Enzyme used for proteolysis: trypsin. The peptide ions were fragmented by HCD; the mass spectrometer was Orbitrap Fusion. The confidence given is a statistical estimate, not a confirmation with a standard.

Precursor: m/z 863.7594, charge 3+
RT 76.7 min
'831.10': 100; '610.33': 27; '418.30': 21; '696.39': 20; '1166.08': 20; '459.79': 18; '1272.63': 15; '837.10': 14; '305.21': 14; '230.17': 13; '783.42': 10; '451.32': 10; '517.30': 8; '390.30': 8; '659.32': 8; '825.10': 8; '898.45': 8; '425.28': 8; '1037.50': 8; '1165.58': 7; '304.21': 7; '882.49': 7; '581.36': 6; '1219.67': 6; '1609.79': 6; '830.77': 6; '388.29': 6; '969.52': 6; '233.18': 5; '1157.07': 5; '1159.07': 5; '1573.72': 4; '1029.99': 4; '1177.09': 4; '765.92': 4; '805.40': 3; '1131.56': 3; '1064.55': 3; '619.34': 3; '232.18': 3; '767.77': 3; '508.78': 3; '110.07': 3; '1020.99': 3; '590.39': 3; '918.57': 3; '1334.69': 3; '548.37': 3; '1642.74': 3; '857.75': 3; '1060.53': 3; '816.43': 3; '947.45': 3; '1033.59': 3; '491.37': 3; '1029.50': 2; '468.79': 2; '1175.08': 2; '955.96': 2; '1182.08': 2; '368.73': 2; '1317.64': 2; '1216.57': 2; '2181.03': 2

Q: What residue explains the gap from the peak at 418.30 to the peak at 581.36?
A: The two peaks differ by 163.06; this matches tyrosine (Y), residue mass 163.06.

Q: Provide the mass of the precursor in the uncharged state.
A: Subtract 1.00728 from the m/z and multiply the result by 3: 2588.256 Da.

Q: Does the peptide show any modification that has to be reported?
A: Yes, namely a TMTpro tag on the N-terminus, phosphorylation on S13 and a TMTpro tag on K17.

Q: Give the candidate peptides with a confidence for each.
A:
* (tmtpro)-LYDSVSSTDGEDS(ph)LERK(tmtpro) (0.99)

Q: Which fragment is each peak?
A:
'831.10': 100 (precursor-H3PO4+++); '610.33': 27 (y8-H3PO4++); '418.30': 21 (b1); '696.39': 20 (b3); '1166.08': 20 (unassigned); '459.79': 18 (y5-H3PO4++); '1272.63': 15 (b9); '837.10': 14 (unassigned); '305.21': 14 (cleaved tag); '230.17': 13 (unassigned); '783.42': 10 (b4); '451.32': 10 (y1); '517.30': 8 (y6-H3PO4++); '390.30': 8 (a1); '659.32': 8 (y8++); '825.10': 8 (unassigned); '898.45': 8 (y14-H3PO4++); '425.28': 8 (y4++); '1037.50': 8 (y16-H3PO4++); '1165.58': 7 (unassigned); '304.21': 7 (y2++); '882.49': 7 (b5); '581.36': 6 (b2); '1219.67': 6 (y8-H3PO4); '1609.79': 6 (y12-H3PO4); '830.77': 6 (unassigned); '388.29': 6 (unassigned); '969.52': 6 (b6); '233.18': 5 (unassigned); '1157.07': 5 (unassigned); '1159.07': 5 (unassigned); '1573.72': 4 (b12); '1029.99': 4 (unassigned); '1177.09': 4 (unassigned); '765.92': 4 (unassigned); '805.40': 3 (y12-H3PO4++); '1131.56': 3 (y6); '1064.55': 3 (unassigned); '619.34': 3 (unassigned); '232.18': 3 (unassigned); '767.77': 3 (unassigned); '508.78': 3 (y5++); '110.07': 3 (unassigned); '1020.99': 3 (b16-H3PO4++); '590.39': 3 (y2-NH3); '918.57': 3 (y5-H3PO4); '1334.69': 3 (y9-H3PO4); '548.37': 3 (unassigned); '1642.74': 3 (b13-H3PO4); '857.75': 3 (precursor-H2O+++); '1060.53': 3 (unassigned); '816.43': 3 (unassigned); '947.45': 3 (y14++); '1033.59': 3 (y6-H3PO4); '491.37': 3 (unassigned); '1029.50': 2 (unassigned); '468.79': 2 (unassigned); '1175.08': 2 (unassigned); '955.96': 2 (y15-H3PO4++); '1182.08': 2 (unassigned); '368.73': 2 (y3++); '1317.64': 2 (y8); '1216.57': 2 (unassigned); '2181.03': 2 (unassigned)